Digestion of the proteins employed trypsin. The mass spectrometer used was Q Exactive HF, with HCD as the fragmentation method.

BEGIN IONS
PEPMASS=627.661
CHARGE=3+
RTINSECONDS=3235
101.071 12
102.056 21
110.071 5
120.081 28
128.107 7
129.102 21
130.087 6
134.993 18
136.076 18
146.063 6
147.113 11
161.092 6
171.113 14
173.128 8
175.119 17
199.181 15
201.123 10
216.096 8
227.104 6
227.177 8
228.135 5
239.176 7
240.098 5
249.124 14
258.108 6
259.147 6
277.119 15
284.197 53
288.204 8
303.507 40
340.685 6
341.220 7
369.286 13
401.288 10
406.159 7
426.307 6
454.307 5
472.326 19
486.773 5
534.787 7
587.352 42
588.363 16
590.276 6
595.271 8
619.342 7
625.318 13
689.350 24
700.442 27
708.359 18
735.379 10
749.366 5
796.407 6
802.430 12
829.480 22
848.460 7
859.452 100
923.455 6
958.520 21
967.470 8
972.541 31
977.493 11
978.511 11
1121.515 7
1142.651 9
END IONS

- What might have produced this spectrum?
    TSKDYLSQEEIDALLR (confident, 99%)

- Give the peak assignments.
  101.071 imm(Q) | 102.056 imm(E) | 136.076 imm(Y) | 161.092 a2 | 175.119 y1 | 288.204 y2 | 401.288 y3 | 472.326 y4 | 534.787 y9-H2O 2+ | 587.352 y5 | 595.271 b5 | 700.442 y6 | 708.359 b6 | 829.480 y7 | 923.455 b8 | 958.520 y8

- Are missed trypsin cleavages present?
  The sequence shows 1: after K3.